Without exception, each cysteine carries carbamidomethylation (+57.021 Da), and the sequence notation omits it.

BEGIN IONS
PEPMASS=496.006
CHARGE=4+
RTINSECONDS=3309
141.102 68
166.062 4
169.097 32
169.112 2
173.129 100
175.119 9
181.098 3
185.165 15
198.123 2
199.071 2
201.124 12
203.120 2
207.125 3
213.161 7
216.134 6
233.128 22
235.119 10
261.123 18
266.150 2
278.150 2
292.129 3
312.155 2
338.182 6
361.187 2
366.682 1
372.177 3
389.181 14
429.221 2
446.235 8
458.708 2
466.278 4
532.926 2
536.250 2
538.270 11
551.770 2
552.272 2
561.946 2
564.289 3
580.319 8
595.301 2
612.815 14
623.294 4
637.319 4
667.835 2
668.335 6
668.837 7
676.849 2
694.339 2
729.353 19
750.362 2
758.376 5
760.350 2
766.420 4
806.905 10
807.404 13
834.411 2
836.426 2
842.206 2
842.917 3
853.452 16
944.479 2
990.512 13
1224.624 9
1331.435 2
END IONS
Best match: SLPAPYQPHHSSVNKYR, almost certain, 99%
Modified residues: none
Monoisotopic mass: 1979.9966 Da
Bonds covered: 13 of 16
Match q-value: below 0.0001
Protein match: Uncharacterized protein (LtaPh_3007200, A0A640KLP6)
Protein's organism: Leishmania tarentolae
Observed mass: 1979.995 Da
Residues whose order the peaks leave open: S1-L2, P5-Y6, S12-V13
Peak annotations: 141.102 is internal PA-CO | 169.097 is internal PA | 173.129 is a2 | 175.119 is y1 | 201.124 is b2 | 207.125 is internal PH-CO | 233.128 is internal PY-CO | 235.119 is internal PH | 261.123 is internal PY | 266.150 is internal PAP | 292.129 is internal YQ | 338.182 is y2 | 372.177 is internal PHH | 389.181 is internal PYQ | 466.278 is y3 | 538.270 is y13^3 | 561.946 is y14^3 | 564.289 is y9^2 | 580.319 is y4 | 612.815 is y10^2 | 623.294 is internal PYQPH | 667.835 is y11-H2O^2 | 668.335 is y11-NH3^2 | 668.837 is y11-NH3^2 M+1 | 676.849 is y11^2 | 758.376 is b14^2 | 760.350 is internal PYQPHH | 766.420 is y6 | 806.905 is y13^2 | 807.404 is y13^2 M+1 | 836.426 is b8-H2O | 853.452 is y7 | 990.512 is y8 | 1224.624 is y10

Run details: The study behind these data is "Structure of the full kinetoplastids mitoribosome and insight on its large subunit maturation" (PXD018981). Species listed for the study: Leishmania tarentolae and Trypanosoma cruzi cruzi. Digestion was done with trypsin. Recorded on Q Exactive.